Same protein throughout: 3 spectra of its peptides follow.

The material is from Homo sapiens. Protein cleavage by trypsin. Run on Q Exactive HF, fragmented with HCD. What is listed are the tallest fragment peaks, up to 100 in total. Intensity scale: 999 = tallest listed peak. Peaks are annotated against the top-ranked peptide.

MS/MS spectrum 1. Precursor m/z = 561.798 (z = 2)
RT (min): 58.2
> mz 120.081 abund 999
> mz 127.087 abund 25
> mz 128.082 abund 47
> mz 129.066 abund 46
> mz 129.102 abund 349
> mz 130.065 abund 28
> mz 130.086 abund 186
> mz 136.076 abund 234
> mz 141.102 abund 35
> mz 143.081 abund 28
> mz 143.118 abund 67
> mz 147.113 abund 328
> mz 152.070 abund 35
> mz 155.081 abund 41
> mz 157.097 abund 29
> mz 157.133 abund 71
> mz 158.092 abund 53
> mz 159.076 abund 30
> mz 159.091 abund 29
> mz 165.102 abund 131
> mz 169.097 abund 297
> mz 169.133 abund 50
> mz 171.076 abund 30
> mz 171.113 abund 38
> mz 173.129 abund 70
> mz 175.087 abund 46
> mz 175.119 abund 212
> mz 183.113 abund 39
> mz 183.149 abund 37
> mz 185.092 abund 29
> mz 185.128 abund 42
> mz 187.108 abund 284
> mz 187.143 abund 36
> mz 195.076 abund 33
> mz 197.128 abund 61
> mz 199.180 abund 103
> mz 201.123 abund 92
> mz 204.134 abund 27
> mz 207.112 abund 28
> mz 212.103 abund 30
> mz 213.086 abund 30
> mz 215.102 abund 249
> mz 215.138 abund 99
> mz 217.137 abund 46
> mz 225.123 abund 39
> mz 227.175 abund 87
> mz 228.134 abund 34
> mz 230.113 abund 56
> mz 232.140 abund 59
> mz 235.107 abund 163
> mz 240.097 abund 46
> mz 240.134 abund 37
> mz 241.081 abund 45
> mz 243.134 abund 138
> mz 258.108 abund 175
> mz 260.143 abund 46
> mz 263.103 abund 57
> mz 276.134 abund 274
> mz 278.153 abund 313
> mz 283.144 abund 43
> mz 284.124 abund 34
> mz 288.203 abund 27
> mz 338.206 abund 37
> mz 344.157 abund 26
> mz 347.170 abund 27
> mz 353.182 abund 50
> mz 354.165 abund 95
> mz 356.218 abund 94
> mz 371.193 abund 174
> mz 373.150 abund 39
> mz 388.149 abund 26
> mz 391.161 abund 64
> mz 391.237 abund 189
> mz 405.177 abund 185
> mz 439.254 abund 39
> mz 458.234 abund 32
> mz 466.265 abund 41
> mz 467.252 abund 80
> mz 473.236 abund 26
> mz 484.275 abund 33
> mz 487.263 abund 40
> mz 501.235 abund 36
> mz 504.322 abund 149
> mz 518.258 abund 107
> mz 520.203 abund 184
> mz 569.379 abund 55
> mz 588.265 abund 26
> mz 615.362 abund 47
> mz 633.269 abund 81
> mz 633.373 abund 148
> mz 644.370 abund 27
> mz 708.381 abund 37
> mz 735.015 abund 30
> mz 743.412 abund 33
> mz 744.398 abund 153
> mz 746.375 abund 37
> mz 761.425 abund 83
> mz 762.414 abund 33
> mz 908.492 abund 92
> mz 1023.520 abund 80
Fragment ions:
- immonium F, 120.081
- y1-H2O, 129.102
- y1, 147.113
- y2, 278.153
- a2, 187.108
- b2, 215.102
- y3, 391.237
- y1-NH3, 130.086
- internal FQE, 405.177
- internal DFQE, 520.203
- internal QEL, 371.193
- y6-NH3, 744.398
- y4, 504.322
- internal FQEL, 518.258
- internal ELL, 356.218
- y7, 908.492
- y6, 761.425
- y8, 1023.520
- internal DFQ, 391.161
- internal QEL-H2O, 353.182
- y2-H2O, 260.143
- internal ELL-H2O, 338.206
- y6-H2O, 743.412
- internal QELL, 484.275
- b3-H2O, 344.157
Top candidate: VDFQELLMK
Posterior probability: 99%

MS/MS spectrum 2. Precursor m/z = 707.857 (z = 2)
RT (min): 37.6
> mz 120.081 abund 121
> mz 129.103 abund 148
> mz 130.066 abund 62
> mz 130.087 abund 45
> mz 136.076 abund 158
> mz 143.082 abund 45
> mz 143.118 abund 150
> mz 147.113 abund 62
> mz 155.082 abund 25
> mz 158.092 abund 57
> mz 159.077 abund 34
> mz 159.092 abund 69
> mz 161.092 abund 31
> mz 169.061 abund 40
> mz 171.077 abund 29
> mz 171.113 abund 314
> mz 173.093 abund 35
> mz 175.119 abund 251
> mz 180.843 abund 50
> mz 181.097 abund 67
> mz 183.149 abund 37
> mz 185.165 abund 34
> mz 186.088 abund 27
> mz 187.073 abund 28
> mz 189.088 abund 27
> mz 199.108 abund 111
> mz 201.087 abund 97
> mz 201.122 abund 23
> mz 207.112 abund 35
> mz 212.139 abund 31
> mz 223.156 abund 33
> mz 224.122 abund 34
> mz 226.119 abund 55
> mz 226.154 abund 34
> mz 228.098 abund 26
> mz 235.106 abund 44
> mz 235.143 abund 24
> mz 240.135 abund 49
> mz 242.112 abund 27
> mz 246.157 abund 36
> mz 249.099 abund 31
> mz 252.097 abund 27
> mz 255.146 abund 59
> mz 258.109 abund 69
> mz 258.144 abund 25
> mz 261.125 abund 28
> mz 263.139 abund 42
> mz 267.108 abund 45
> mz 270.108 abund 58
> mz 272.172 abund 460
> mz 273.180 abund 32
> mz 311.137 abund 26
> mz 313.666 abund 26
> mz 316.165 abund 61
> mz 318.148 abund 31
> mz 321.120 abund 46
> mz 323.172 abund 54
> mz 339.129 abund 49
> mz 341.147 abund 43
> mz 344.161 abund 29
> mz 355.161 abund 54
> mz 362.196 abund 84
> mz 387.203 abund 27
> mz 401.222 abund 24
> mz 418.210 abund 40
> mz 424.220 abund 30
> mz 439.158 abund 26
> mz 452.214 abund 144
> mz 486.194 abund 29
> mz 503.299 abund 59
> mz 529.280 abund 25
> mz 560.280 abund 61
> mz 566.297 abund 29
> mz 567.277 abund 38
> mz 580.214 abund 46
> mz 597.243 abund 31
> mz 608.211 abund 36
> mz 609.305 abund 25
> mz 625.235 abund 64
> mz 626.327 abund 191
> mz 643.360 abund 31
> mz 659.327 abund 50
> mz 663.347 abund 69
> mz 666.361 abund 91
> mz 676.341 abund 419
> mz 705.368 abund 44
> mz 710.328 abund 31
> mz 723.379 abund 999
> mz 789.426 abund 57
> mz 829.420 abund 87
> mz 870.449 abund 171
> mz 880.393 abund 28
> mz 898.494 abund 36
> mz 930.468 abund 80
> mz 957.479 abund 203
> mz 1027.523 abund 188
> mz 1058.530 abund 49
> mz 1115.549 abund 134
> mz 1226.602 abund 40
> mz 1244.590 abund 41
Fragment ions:
- y6, 723.379
- y2, 272.172
- b2, 171.113
- y1, 175.119
- y8, 957.479
- y5, 626.327
- y7, 870.449
- a2, 143.118
- internal PPQE, 452.214
- y10, 1115.549
- immonium F, 120.081
- internal AE, 201.087
- y6++, 362.196
- internal QE, 258.109
- y2-NH3, 255.146
- y1-NH3, 158.092
- internal PQ, 226.119
- internal PQE, 355.161
- internal PPQ, 323.172
- y9, 1058.530
- internal SF, 235.106
- y6-H2O, 705.368
- y11, 1244.590
- internal EG-H2O, 169.061
- internal AE-CO, 173.093
- internal SF-CO, 207.112
- internal GT, 159.077
- internal TS-CO, 161.092
- internal TS-H2O, 171.077
- internal EG, 187.073
- internal TS, 189.088
- y5-NH3, 609.305
Top candidate: VAEGTSFPPQEPR
Posterior probability: 99%

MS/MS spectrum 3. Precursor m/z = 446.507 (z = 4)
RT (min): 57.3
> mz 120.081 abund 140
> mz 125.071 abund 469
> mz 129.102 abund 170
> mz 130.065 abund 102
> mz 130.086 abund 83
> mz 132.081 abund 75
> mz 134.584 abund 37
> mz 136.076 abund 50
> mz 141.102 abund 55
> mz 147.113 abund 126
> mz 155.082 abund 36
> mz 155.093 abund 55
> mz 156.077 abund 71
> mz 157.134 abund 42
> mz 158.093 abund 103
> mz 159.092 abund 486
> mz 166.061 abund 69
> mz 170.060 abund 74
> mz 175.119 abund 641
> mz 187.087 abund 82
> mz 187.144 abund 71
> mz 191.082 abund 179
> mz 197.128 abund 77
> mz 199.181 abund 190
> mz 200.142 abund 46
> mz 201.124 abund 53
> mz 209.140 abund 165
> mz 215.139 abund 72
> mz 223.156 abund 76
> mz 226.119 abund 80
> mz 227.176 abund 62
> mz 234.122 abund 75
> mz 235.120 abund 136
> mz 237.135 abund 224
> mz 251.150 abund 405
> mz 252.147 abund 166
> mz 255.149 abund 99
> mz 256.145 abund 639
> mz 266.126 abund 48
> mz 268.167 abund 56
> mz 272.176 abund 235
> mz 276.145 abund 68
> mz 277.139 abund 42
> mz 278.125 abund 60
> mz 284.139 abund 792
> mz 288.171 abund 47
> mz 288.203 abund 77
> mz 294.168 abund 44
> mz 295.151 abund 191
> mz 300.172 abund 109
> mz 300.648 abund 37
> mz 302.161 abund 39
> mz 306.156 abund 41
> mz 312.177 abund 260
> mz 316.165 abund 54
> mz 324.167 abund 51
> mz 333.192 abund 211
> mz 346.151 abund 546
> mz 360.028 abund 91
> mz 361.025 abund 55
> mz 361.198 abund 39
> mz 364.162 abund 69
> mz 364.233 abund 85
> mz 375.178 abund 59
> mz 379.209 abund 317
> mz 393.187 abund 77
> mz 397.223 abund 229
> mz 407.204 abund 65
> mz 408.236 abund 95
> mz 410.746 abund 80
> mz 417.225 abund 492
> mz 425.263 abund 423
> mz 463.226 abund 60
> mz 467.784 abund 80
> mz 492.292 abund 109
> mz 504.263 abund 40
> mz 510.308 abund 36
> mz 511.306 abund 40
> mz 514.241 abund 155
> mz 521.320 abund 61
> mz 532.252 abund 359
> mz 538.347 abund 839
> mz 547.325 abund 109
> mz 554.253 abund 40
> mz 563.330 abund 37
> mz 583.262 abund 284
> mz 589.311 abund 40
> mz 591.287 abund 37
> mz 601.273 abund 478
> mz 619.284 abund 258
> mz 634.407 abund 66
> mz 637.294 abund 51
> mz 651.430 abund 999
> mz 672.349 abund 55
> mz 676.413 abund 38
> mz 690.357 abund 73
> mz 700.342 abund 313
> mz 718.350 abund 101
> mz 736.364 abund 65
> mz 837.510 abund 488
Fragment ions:
- y5, 651.430
- y4, 538.347
- y1, 175.119
- b3-H2O, 346.151
- y6, 837.510
- immonium W, 159.092
- y3, 425.263
- b5-H2O, 532.252
- y2, 312.177
- b6-H2O, 619.284
- internal LPW, 397.223
- y2-NH3, 295.151
- y1-NH3, 158.093
- b7-H2O, 718.350
- y3-NH3, 408.236
- internal ILH, 364.233
- y7++, 467.784
- y6-NH3++, 410.746
- b3, 364.162
- y5-NH3, 634.407
- b7, 736.364
- y4-NH3, 521.320
- b4, 463.226
- internal HVS, 324.167
- b6, 637.294
- y2-H2O, 294.168
- internal HVS-H2O, 306.156
- internal LPWI, 510.308
Top candidate: EPHVSSVLPWIILHR
Posterior probability: 99%

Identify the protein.
Calcineurin-binding protein cabin-1 (CABIN1, Q9Y6J0).